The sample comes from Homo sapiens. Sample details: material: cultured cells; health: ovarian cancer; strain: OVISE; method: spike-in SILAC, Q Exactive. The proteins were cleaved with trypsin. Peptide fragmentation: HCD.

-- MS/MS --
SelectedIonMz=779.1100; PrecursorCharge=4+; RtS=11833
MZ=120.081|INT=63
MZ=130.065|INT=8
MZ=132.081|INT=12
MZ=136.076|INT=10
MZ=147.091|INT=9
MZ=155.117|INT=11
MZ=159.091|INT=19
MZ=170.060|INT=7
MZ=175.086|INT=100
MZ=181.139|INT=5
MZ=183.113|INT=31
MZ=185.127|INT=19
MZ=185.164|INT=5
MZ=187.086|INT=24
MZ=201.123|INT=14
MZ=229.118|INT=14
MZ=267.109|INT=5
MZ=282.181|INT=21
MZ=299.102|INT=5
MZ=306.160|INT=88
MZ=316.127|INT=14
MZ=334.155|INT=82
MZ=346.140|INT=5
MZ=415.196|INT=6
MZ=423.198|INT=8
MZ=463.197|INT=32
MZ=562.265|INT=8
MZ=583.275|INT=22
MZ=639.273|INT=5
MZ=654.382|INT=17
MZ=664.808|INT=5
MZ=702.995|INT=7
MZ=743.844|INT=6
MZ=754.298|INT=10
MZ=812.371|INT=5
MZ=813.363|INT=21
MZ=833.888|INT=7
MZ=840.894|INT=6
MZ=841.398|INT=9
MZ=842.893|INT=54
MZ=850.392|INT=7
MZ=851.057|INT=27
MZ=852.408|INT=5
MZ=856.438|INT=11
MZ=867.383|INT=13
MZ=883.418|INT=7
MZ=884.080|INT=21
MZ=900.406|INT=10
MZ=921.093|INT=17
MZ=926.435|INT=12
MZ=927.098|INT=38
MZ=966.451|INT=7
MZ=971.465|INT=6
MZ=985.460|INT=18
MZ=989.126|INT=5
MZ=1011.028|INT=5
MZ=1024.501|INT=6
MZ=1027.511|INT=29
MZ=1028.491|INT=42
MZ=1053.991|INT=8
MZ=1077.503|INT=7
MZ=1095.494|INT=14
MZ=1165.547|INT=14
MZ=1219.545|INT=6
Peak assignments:
m/z 306.160: a2
m/z 334.155: b2
m/z 120.081: imm(F)
m/z 927.098: y25(3+)
m/z 463.197: b3
m/z 851.057: y23(3+)
m/z 884.080: y24(3+)
m/z 813.363: y22(3+)
m/z 159.091: imm(W)
m/z 985.460: y18(2+)
m/z 136.076: imm(Y)
m/z 562.265: b4
m/z 1053.991: y19(2+)
m/z 702.995: y19(3+)
m/z 1219.545: y22(2+)
m/z 415.196: int WEV
m/z 989.126: y26(3+)
Interpretation: FWEVISDEHAIDSAGTYHGDSHLQLER isolated at M+1 90%
Modified residues: none
Formula: C137H198N38O46
Bond coverage: 7 of 26
Order taken from the database: S6-E8, A10-R27